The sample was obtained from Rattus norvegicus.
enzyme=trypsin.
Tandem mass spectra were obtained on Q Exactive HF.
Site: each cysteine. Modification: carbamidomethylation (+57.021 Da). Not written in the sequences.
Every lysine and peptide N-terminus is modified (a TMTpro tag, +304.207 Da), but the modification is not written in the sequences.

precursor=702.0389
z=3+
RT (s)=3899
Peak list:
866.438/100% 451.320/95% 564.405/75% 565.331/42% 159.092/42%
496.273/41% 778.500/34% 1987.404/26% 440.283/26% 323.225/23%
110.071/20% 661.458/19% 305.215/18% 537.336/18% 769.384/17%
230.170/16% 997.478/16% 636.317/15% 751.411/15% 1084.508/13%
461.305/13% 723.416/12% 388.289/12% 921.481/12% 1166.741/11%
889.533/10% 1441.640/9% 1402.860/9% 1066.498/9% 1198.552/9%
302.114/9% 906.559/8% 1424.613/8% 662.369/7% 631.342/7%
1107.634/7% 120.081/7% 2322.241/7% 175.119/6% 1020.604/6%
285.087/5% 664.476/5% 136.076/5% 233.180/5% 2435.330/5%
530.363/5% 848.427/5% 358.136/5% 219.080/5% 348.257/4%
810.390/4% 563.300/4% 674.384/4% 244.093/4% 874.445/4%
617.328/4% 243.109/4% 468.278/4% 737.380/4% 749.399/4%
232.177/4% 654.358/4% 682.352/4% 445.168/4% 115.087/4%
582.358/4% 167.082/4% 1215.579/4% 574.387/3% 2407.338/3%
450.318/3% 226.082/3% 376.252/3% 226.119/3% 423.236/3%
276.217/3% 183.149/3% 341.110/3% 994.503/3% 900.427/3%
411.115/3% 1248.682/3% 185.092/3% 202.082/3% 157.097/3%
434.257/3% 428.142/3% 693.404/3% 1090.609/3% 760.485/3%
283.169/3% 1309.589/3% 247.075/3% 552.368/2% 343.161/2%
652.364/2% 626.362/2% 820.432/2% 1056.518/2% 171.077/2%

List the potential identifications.
PYWDMSNQDVIK (confident, 99%)

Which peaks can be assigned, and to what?
* 866.438 = b4
* 451.320 = y1
* 564.405 = y2
* 565.331 = b2
* 159.092 = imm. W
* 778.500 = y4
* 305.215 = cleaved tag
* 537.336 = a2
* 997.478 = b5
* 751.411 = b3
* 1084.508 = b6
* 723.416 = a3
* 889.533 = y5-NH3
* 1441.640 = b9
* 1066.498 = b6-H2O
* 1198.552 = b7
* 302.114 = int(WD)
* 906.559 = y5
* 1424.613 = b9-NH3
* 1107.634 = y7
* 1020.604 = y6
* 136.076 = imm. Y
* 848.427 = b4-H2O
* 358.136 = int(NQD)
* 219.080 = int(MS)
* 244.093 = int(QD)
* 243.109 = int(NQ)
* 445.168 = int(SNQD)
* 202.082 = int(SN)
* 1090.609 = y7-NH3
* 760.485 = y4-H2O
* 1309.589 = b8-NH3
* 247.075 = int(DM)
* 343.161 = int(QDV)
* 1056.518 = a6